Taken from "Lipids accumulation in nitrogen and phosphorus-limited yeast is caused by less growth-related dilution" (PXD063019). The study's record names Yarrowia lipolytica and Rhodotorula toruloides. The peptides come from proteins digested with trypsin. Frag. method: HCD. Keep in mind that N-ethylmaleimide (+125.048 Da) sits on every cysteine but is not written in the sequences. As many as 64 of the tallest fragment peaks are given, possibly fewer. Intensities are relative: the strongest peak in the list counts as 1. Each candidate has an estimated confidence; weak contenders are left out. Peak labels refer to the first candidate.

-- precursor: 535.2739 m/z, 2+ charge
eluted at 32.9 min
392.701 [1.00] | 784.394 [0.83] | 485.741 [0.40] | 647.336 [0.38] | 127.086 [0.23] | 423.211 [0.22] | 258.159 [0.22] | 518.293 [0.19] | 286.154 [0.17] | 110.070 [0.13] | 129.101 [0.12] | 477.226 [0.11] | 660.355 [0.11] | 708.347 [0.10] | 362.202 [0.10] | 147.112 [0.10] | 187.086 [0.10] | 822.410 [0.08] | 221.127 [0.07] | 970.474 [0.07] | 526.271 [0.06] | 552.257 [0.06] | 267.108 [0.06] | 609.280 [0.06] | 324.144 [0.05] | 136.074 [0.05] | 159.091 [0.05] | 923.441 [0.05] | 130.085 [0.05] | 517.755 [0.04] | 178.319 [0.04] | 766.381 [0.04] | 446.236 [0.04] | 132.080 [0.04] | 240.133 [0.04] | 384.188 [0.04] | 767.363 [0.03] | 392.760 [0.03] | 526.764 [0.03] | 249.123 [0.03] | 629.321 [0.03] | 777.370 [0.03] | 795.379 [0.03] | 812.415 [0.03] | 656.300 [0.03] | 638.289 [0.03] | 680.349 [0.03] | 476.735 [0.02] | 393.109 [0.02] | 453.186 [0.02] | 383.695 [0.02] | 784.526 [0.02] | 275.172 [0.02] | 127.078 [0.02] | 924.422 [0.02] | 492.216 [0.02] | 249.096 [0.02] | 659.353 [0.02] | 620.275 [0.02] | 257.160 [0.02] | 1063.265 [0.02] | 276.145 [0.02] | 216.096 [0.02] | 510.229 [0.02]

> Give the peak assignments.
147.112: y1, 275.172: y2, 362.202: y3, 518.293: y5, 647.336: y6, 784.394: y7, 392.701: y7^2+, 970.474: y8, 485.741: y8^2+, 286.154: b2, 423.211: b3, 552.257: b4, 609.280: b5, 708.347: b6, 795.379: b7, 923.441: b8, 129.101: y1-H2O, 130.085: y1-NH3, 257.160: y2-H2O, 629.321: y6-H2O, 766.381: y7-H2O, 767.363: y7-NH3, 383.695: y7-H2O^2+, 384.188: y7-NH3^2+, 476.735: y8-H2O^2+, 477.226: y8-NH3^2+, 777.370: b7-H2O, 258.159: a2, 680.349: a6, 526.271: p-H2O^2+, 526.764: p-NH3^2+, 216.096: internal SQ, 249.096: internal HE-H2O, 267.108: internal HE, 324.144: internal WH, 453.186: internal WHE, 110.070: H immonium, 159.091: W immonium

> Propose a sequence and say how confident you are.
VWHEGVSQK
Confidence: 99%

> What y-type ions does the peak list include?
y1, y2, y3, y5, y6, y7 and y8.

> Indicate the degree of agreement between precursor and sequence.
Taking 535.2749 as the calculated m/z, the error equals -1.9 ppm.

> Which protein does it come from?
Adenylyl-sulfate kinase (Rt10032_c06g2814, A0A511KEK0, Rhodotorula toruloides), residues 16 to 24 (shared; other genes: 1).

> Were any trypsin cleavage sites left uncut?
There are none.